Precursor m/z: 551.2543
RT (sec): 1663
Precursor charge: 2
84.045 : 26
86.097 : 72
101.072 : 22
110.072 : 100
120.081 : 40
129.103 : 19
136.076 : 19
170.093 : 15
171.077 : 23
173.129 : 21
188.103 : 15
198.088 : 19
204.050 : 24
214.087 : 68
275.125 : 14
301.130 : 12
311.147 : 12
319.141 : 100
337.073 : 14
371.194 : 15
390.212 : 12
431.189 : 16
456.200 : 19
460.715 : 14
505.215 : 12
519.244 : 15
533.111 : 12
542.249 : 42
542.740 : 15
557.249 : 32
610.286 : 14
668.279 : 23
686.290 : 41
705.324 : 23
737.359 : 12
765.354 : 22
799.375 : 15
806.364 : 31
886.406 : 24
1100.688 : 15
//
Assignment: QSSLETHHY [99%]
PTMs: none; Molecular formula: C47H68N14O17; Precursor mass error: +4.9 ppm; Backbone bonds with an ion: 7 of 8; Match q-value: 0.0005; Protein: Transmembrane protein 106C (TMEM106C, Q9BVX2)
Explained peaks:
  319.141 y2
  110.072 Imm-H
  86.097 Imm-L/I
  542.249 parent-H2O(2+)
  686.290 y5
  557.249 y4
  84.045 Imm-E-H2O
  886.406 y7
  668.279 y5-H2O
  765.354 b7-H2O
  101.072 a1
  456.200 y3
  136.076 Imm-Y
  198.088 b2-H2O
  188.103 a2
  799.375 y6
  542.740 parent-NH3(2+)
  275.125 int HH
  460.715 b8(2+)
  301.130 y2-H2O
  505.215 int ETHH

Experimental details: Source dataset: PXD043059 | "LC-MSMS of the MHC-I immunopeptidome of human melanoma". The sample derives from Homo sapiens. Sample conditions: extract: MHC class I immunoprecipitated peptides. Peptides analyzed as is, no protease digest. Measurements were performed with orbitrap as the instrument.